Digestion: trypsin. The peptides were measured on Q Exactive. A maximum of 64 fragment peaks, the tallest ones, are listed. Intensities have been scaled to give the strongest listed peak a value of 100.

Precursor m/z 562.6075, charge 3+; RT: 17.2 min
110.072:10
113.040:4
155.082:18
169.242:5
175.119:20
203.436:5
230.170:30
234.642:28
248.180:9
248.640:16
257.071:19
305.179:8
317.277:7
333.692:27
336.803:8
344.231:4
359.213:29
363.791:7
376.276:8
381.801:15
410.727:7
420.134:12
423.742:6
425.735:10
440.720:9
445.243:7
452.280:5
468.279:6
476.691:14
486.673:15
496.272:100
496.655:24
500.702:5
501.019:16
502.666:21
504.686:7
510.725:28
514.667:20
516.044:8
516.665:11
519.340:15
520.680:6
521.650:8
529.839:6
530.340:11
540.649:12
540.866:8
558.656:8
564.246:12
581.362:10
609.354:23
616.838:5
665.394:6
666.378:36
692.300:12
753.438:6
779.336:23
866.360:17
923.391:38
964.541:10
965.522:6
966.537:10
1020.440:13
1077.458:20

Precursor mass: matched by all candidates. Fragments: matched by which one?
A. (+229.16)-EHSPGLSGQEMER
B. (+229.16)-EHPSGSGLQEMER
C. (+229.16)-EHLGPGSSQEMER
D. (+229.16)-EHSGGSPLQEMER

C
Per candidate, the matched b and y ions number 7 for A, 6 for B, 17 for C and 6 for D.

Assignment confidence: near certain
Fragment assignments: 110.072 (immonium H); 155.082 (internal GP); 175.119 (y1); 230.170 (cleaved tag); 248.640 (b2++); 305.179 (b3++); 333.692 (b4++); 359.213 (b1); 410.727 (b6++); 445.243 (b7-H2O++); 468.279 (a2); 496.272 (b2); 510.725 (y9++); 564.246 (y4); 581.362 (a3); 609.354 (b3); 666.378 (b4); 692.300 (y5); 779.336 (y6); 866.360 (y7); 923.391 (y8); 1020.440 (y9); 1077.458 (y10)